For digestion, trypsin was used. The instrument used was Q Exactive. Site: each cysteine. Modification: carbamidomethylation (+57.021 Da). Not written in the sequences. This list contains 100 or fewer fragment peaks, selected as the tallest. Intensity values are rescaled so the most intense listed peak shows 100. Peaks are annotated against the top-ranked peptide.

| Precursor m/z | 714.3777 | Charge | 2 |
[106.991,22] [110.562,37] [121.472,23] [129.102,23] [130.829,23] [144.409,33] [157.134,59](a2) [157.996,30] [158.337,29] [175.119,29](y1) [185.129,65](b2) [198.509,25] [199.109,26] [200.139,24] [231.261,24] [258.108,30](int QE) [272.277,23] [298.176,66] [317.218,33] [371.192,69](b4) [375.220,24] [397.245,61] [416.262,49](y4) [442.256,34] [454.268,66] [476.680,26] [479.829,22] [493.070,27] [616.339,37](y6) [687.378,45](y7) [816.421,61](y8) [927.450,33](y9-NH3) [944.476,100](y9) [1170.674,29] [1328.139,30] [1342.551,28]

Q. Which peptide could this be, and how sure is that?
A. LAADIQEAAEAAVR - 0.99

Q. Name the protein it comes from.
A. Hexose-6-phosphate dehydrogenase/glucose 1-dehydrogenase (H6PD, A0A671WC99), residues 562 to 575.